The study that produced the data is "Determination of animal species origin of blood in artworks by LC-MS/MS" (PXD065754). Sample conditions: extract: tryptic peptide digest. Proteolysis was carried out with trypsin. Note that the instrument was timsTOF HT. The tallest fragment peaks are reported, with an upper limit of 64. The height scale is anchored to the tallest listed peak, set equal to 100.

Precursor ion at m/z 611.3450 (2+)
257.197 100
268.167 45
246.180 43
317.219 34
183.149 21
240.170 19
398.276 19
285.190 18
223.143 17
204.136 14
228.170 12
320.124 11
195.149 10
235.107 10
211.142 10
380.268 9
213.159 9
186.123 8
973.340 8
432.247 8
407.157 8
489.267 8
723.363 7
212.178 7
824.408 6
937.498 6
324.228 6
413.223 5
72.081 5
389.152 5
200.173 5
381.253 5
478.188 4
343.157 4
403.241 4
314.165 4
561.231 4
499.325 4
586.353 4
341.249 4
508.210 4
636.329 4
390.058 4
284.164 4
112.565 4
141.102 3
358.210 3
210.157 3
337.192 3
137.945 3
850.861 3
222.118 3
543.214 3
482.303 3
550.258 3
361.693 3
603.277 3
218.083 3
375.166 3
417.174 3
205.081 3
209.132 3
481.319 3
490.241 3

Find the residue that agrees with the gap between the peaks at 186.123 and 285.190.
The interval measures 99.067 and matches valine (V), residue mass 99.068.

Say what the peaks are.
72.081 is imm. V; 186.123 is b1; 213.159 is int(VL); 228.170 is y2-18; 235.107 is int(SF); 246.180 is y2; 257.197 is a2; 268.167 is b2-17; 285.190 is b2; 317.219 is y3; 320.124 is int(FGD); 358.210 is b6-18(2+); 380.268 is b3-18; 381.253 is b3-17; 398.276 is b3; 407.157 is int(SFGD); 432.247 is y4; 481.319 is b4-18; 482.303 is b4-17; 489.267 is y5; 499.325 is b4; 586.353 is b5; 636.329 is y6; 723.363 is y7; 824.408 is y8; 937.498 is y9

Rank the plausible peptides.
[Carbamidomethyl]-KVLTSFGDAVK (fairly high) / K[Carbamidomethyl]VLTSFGDAVK (very low)
The fragments leave the site open.